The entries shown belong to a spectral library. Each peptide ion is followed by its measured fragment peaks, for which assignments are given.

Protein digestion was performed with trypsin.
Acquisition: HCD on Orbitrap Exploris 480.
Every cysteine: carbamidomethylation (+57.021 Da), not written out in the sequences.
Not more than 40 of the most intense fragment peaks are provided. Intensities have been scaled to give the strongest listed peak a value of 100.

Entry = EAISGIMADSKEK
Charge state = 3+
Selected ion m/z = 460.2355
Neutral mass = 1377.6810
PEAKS
- 101.0713 | 13
- 102.0551 | 50 [a1]
- 104.0532 | 29 [M immonium]
- 110.0714 | 20
- 120.0808 | 16
- 129.1026 | 100 [y1-H2O]
- 136.0760 | 29
- 143.1181 | 29
- 147.1130 | 11 [y1]
- 155.0818 | 20
- 173.0925 | 20 [a2]
- 183.0764 | 17 [b2-H2O]
- 201.0870 | 15 [b2]
- 217.1348 | 23
- 242.1867 | 11
- 254.1622 | 11
- 258.1451 | 36 [y2-H2O]
- 268.1657 | 20
- 358.1833 | 13
- 385.2271 | 17
- 404.2409 | 27
- 404.6969 | 25 [y7^2+]
- 422.9129 | 52
- 453.9185 | 16
- 465.6017 | 15
- 489.7491 | 25 [y9^2+]
- 491.2840 | 20 [y4]
- 507.2905 | 21
- 508.2979 | 23
- 527.6191 | 16
- 533.2675 | 77 [y10^2+]
- 564.6322 | 21
- 567.2914 | 14
- 580.3204 | 21
- 606.3098 | 33 [y5]
- 609.3177 | 17
- 638.3512 | 13
- 677.3475 | 78 [y6]
- 679.3789 | 67
- 808.3879 | 100 [y7]
END
ID confidence: 0.99

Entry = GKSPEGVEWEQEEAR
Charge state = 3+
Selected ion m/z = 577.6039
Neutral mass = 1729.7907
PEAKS
- 101.0711 | 11 [Q immonium]
- 102.0552 | 44 [E immonium]
- 104.0530 | 8
- 129.1025 | 57 [internal GV-CO]
- 130.0654 | 36
- 146.0637 | 12
- 157.0970 | 8 [internal GV]
- 159.0919 | 81 [W immonium]
- 170.0605 | 9
- 174.0587 | 9
- 175.1192 | 15 [y1]
- 186.1240 | 29 [b2]
- 240.0984 | 8
- 246.1562 | 32 [y2]
- 270.1245 | 9 [b6-NH3^2+]
- 298.1194 | 14 [internal EW-H2O]
- 307.6487 | 15 [y5-H2O^2+]
- 314.1775 | 11
- 316.1292 | 12 [internal EW]
- 375.1990 | 29 [y3]
- 465.7004 | 14 [y7-NH3^2+]
- 470.2267 | 12
- 499.2536 | 8 [b5]
- 504.2418 | 50 [y4]
- 556.2744 | 14 [b6]
- 614.2877 | 12 [b11^2+]
- 615.2724 | 22 [y5-NH3]
- 632.3010 | 100 [y5]
- 637.3339 | 8 [b7-H2O]
- 649.3541 | 12
- 649.5994 | 8
- 655.3422 | 29 [b7]
- 726.3071 | 10
- 743.3334 | 18 [b13^2+]
- 761.3433 | 65 [y6]
- 766.3769 | 12 [b8-H2O]
- 784.3845 | 42 [b8]
- 947.4233 | 42 [y7]
- 970.4617 | 17 [b9]
- 1076.4667 | 13 [y8]
END
ID confidence: 0.99

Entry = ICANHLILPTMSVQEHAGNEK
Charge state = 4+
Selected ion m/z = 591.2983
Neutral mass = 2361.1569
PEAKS
- 102.0552 | 27 [E immonium]
- 110.0716 | 18 [H immonium]
- 120.0811 | 58
- 129.1026 | 60 [y1-H2O]
- 133.0434 | 23 [C(cam) immonium]
- 136.0760 | 29
- 147.1132 | 20 [y1]
- 171.1133 | 14 [internal PT-CO]
- 199.1080 | 16 [internal PT]
- 298.6346 | 15 [b5^2+]
- 341.1794 | 15
- 355.1765 | 39 [b6^2+]
- 397.7216 | 17
- 411.7183 | 19 [b7^2+]
- 476.5589 | 36 [y13^3+]
- 549.7629 | 16 [y10^2+]
- 558.2911 | 23
- 596.2617 | 35 [b5]
- 613.8377 | 19
- 614.3376 | 24
- 615.2717 | 17
- 655.3167 | 15 [y6]
- 656.9728 | 19
- 657.3267 | 20
- 665.8082 | 25 [y12^2+]
- 705.8201 | 14 [y13-NH3^2+]
- 709.3474 | 47 [b6]
- 714.3343 | 100 [y13^2+]
- 719.4059 | 15
- 750.3679 | 18 [y20^3+]
- 765.9332 | 23
- 766.4462 | 13
- 768.4039 | 14
- 770.8781 | 16 [y14^2+]
- 784.3564 | 16 [y7]
- 804.4271 | 13 [b7-H2O]
- 822.4301 | 60 [b7]
- 912.4185 | 23 [y8]
- 935.5150 | 19 [b8]
- 1098.5228 | 23 [y10]
END
ID confidence: 0.99